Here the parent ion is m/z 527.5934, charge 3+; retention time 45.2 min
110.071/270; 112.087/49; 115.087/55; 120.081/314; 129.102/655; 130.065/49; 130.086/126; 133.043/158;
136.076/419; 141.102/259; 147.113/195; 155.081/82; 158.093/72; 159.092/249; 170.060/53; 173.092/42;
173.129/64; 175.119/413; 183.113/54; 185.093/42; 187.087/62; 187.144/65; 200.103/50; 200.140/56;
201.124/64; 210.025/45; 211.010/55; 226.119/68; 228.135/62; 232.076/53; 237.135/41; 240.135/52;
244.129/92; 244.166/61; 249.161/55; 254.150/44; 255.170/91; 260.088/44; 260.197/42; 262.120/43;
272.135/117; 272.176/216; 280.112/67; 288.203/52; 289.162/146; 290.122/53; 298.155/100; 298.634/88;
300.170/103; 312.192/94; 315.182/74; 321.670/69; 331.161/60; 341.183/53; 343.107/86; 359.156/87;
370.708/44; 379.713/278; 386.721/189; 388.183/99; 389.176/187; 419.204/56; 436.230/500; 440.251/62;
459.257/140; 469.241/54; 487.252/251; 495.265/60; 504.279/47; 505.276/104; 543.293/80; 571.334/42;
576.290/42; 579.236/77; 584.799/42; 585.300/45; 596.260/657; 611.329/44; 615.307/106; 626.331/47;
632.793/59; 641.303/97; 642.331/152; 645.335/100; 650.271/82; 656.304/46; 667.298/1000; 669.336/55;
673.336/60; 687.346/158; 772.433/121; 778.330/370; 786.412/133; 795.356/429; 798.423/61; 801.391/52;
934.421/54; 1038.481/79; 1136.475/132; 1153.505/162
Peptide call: LWKDSGVQAC(+57.02)FNR - 0.99
Molecular formula: C69H105N21O20S
Precursor error: +1.2 ppm
Explained intensity: 53%
Bond coverage: 10 of 12
Measured neutral mass: 1579.758 Da
Order not shown by the fragments: L1-W2, S5-G6
Assigned peaks: R-NH3 immonium at 112.087, F immonium at 120.081, C(cam) immonium at 133.043, y1-NH3 at 158.093, W immonium at 159.092, y1 at 175.119, int. QA at 200.103, int. VQ-CO at 200.140, int. VQ at 228.135, int. AC(+57.02) at 232.076, int. KD at 244.129, int. DSG at 260.088, int. FN at 262.120, y2-NH3 at 272.135, a2 at 272.176, y2 at 289.162, y4-NH3 2+ at 290.122, y4 2+ at 298.634, b2 at 300.170, int. WK at 315.182, int. KDS at 331.161, int. DSGV at 359.156, int. KDSG at 388.183, y3-NH3 at 419.204, y3 at 436.230, b4 at 543.293, y4-NH3 at 579.236, y4 at 596.260, y11-NH3 2+ at 632.793, y11 2+ at 641.303, y5-NH3 at 650.271, y5 at 667.298, b6-H2O at 669.336, b6 at 687.346, y6-NH3 at 778.330, b7 at 786.412, y6 at 795.356, y8-NH3 at 934.421, y9 at 1038.481, y10-NH3 at 1136.475, y10 at 1153.505

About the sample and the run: Species sampled: Homo sapiens. Experimental condition: clinical group: histologically normal; time: adult; material: frontal cortex; extract: basic reversed-phase peptide fractionation; method: basic reversed-phase fractionation, LTQ Orbitrap Elite; fraction: 03. The digesting enzyme was trypsin. Spectra were acquired by HCD fragmentation.